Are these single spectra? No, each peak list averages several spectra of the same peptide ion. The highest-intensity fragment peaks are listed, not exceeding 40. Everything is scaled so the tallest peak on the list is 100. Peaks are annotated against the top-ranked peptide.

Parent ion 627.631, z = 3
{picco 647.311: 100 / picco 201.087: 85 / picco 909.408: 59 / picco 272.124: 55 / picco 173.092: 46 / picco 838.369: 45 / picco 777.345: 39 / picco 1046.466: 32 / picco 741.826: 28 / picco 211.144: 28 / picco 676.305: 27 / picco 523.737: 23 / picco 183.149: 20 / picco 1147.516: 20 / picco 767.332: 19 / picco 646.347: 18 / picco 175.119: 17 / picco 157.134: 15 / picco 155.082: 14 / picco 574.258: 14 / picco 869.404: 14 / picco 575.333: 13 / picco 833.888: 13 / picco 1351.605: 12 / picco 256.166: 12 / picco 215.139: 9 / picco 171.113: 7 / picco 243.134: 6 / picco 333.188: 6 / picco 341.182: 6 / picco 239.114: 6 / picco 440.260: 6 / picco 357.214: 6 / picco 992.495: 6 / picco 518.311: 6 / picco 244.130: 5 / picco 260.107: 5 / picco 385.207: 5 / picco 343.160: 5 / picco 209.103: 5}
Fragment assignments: a2+ 173.092, y1+ 175.119, b2+ 201.087, a3+ 244.130, int(ALA) 256.166, int(AMG) 260.107, b3+ 272.124, a4+ 357.214, b4+ 385.207, y4+ 518.311, y5+ 575.333
Matches:
- AEALAMGFTHAAC[+31.9898]GPFVR	toss-up, 55%
- AEALAM[+31.9898]GFTHAACGPFVR	long shot, 30%
Protein: Lipoyl synthase (lipA, P60716)

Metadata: The sample under study is from Escherichia coli. Acquired with HCD fragmentation.